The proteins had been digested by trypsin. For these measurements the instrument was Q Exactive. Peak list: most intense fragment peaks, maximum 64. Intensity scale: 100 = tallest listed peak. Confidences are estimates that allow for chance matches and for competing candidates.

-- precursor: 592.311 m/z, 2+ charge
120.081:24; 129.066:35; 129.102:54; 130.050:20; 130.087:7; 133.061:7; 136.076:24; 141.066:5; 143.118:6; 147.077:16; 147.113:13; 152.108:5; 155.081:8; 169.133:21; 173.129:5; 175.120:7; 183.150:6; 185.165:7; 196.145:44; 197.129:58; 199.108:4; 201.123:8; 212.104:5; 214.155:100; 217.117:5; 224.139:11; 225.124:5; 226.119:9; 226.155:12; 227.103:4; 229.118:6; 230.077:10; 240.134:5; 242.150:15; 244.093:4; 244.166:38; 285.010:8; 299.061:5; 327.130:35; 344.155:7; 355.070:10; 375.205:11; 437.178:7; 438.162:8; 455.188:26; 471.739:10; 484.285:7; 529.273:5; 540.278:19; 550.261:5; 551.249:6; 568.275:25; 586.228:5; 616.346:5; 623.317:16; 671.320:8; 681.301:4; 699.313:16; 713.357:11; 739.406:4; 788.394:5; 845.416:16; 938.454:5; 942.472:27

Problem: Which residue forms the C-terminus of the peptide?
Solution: K (lysine).

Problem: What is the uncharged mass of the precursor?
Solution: The value is 1182.607 Da, the product of (m/z − 1.00728) and 2.

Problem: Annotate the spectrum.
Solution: 147.113 -> y1 +K; 244.166 -> y2 +P; 375.205 -> y3 +M; 616.346 -> y5 +QI; 788.394 -> y7 +GD; 845.416 -> y8 +G; 942.472 -> y9 +P; 471.739 -> y9++; 242.150 -> b2 +QI; 568.275 -> b6; 129.102 -> y1-H2O; 130.087 -> y1-NH3; 226.155 -> y2-H2O; 224.139 -> b2-H2O; 225.124 -> b2-NH3; 550.261 -> b6-H2O; 551.249 -> b6-NH3; 214.155 -> a2; 540.278 -> a6; 212.104 -> internal-PGG; 230.077 -> internal-GGD; 327.130 -> internal-PGGD; 455.188 -> internal-PGGDQ

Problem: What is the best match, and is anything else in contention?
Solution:
1. QIPGGDQIMPK (confident, 99%)